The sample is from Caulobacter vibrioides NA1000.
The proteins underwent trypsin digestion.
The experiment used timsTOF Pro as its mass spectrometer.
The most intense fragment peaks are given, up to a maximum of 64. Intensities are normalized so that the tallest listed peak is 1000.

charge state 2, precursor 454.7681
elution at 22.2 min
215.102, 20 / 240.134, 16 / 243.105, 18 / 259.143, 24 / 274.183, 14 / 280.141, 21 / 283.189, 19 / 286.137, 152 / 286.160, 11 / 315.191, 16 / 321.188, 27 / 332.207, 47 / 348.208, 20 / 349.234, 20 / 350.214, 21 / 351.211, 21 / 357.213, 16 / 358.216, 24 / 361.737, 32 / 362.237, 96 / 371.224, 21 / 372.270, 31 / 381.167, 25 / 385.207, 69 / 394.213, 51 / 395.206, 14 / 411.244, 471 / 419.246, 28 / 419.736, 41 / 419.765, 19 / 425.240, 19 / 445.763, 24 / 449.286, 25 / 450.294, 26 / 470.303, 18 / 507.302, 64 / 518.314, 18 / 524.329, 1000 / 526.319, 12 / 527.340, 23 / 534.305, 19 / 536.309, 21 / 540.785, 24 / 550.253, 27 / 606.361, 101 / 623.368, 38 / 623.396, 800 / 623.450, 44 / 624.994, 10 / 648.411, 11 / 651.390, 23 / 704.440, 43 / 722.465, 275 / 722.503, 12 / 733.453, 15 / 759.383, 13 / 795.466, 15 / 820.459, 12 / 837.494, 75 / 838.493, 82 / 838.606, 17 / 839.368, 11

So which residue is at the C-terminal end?
It is arginine (R).

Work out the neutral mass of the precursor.
It is 907.522 Da, since (m/z − 1.00728) × 2 gives that value.

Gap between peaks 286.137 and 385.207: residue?
Here the gap is 99.070, a match for valine (V) with its residue mass of 99.068.

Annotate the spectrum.
274.183 y2 +VR, 411.244 y3 +H, 524.329 y4 +L, 623.396 y5 +V, 722.465 y6 +V, 361.737 y6^2, 837.494 y7 +D, 419.246 y7^2, 286.137 b3 +ADV, 385.207 b4 +V, 394.213 y3-NH3, 507.302 y4-NH3, 606.361 y5-NH3, 820.459 y7-NH3, 357.213 a4, 445.763 p-H2O^2, 215.102 internal DV, 350.214 internal VLH, 449.286 internal VVLH

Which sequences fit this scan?
ADVVLHVR
Conf.: 99%

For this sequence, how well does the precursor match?
Expected m/z 454.7693; deviation -2.5 ppm.

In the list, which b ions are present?
b3 and b4.